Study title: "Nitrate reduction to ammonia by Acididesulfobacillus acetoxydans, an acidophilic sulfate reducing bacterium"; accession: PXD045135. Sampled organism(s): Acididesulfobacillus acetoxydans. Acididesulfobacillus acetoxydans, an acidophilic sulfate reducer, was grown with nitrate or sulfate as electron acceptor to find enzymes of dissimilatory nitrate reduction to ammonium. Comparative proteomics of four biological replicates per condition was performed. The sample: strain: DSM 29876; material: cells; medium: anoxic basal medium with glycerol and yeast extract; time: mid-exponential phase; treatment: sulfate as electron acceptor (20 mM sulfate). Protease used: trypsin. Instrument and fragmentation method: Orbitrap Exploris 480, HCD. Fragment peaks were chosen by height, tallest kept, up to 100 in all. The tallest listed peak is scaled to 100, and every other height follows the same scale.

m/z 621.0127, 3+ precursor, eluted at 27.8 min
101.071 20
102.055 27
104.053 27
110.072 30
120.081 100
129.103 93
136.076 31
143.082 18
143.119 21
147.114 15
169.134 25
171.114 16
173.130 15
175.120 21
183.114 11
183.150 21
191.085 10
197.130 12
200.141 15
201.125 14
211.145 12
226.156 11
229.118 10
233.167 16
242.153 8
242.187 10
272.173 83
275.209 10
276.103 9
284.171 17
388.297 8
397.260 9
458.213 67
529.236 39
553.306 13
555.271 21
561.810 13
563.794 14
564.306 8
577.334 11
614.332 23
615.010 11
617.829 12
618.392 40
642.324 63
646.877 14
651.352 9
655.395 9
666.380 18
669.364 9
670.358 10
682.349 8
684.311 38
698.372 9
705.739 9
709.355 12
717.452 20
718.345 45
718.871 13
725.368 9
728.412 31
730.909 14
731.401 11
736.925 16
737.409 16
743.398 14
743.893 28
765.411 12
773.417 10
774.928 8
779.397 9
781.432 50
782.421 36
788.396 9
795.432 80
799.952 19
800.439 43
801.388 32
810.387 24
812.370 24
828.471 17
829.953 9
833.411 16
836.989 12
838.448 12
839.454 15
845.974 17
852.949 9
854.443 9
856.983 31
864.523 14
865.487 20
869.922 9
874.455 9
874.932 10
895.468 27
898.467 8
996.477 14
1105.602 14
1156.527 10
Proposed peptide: MGSIYAERILGLREPR
Posterior probability: 0.99
PTMs: none; Molecular formula: C81H137N25O23S; Calculated monoisotopic mass: 1860.0040 Da; Backbone bonds with an ion: 8 of 15; Source protein: Phosphate acyltransferase (plsX, A0A8S0X0R7); Location: 158-173
Identified fragments: 175.120 = y1, 272.173 = y2, 655.395 = y11 2+, 736.925 = y12 2+, 836.989 = y14 2+, 865.487 = y15 2+, 577.334 = y15 3+, 276.103 = b3, 730.909 = b13 2+, 795.432 = b14 2+, 646.877 = y11-NH3 2+, 728.412 = y12-NH3 2+, 828.471 = y14-NH3 2+, 856.983 = y15-NH3 2+, 615.010 = precursor-H2O 3+, 102.055 = imm. E, 104.053 = imm. M, 136.076 = imm. Y
Apparently also in the isolation window: RWDPEQVEEEKIPALGTKYYSADIHK (5+), giving 147.114 = y1, 397.260 = y3, 555.271 = b4, 670.358 = y6, 684.311 = b5, 812.370 = b6